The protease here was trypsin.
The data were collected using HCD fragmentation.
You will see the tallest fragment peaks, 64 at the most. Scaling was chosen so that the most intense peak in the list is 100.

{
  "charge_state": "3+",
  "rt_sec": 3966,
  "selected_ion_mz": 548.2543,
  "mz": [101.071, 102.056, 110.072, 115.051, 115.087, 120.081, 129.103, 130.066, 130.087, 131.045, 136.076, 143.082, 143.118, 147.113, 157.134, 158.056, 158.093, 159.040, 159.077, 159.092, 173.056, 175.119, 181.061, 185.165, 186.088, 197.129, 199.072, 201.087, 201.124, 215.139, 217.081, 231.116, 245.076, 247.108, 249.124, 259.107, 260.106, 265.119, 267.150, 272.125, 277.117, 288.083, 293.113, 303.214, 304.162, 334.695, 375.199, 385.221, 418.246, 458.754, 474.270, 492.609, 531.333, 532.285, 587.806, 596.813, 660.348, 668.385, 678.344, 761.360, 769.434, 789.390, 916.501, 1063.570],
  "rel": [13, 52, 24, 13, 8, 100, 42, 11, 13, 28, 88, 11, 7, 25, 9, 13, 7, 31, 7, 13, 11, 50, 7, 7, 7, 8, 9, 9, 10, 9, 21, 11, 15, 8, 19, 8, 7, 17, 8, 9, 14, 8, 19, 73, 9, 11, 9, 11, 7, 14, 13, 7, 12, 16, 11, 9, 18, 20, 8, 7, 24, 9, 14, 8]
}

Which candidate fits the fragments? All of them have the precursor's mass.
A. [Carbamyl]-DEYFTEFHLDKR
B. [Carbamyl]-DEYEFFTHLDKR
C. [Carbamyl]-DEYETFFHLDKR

Option B: [Carbamyl]-DEYEFFTHLDKR. Count the b and y ions that match: 10 for A, 15 for B and 12 for C.

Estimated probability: 99%
Fragment assignments:
* 175.119 = y1
* 303.214 = y2
* 418.246 = y3
* 668.385 = y5
* 334.695 = y5(2+)
* 769.434 = y6
* 385.221 = y6(2+)
* 916.501 = y7
* 458.754 = y7(2+)
* 1063.570 = y8
* 532.285 = y8(2+)
* 596.813 = y9(2+)
* 678.344 = y10(2+)
* 159.040 = b1
* 288.083 = b2
* 158.093 = y1-17
* 587.806 = y9-18(2+)
* 131.045 = a1
* 231.116 = FT-18 internal
* 249.124 = FT internal
* 259.107 = EF-18 internal
* 265.119 = EY-28 internal
* 277.117 = EF internal
* 293.113 = EY internal
* 102.056 = imm(E)
* 110.072 = imm(H)
* 120.081 = imm(F)
* 136.076 = imm(Y)